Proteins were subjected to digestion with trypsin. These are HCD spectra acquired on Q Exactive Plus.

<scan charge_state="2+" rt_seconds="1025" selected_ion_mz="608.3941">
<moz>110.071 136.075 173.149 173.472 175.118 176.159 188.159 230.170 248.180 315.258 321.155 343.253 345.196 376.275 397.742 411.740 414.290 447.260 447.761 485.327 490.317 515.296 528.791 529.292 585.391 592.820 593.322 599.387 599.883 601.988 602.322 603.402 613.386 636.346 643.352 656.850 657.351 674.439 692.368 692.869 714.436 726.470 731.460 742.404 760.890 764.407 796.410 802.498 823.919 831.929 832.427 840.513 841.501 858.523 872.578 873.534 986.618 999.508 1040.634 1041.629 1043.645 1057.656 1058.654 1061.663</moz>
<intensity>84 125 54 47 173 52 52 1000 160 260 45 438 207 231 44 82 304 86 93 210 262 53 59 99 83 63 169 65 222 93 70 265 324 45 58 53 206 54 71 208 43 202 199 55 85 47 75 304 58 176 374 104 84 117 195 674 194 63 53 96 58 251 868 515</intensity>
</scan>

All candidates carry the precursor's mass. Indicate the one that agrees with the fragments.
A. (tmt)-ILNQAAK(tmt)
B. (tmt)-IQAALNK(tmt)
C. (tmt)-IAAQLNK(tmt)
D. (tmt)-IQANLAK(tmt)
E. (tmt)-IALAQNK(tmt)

Best fit: C

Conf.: 99%
Labelled peaks: y1+ 376.28, y2+ 490.32, y3+ 603.40, y4+ 731.46, y5+ 802.50, y6+ 873.53, b1+ 343.25, b2+ 414.29, b3+ 485.33, b4+ 613.39, b5+ 726.47, b6+ 840.51, y3-H2O+ 585.39, y4-NH3+ 714.44, a1+ 315.26, parent-H2O++ 599.39, parent-NH3++ 599.88, whole tag 230.17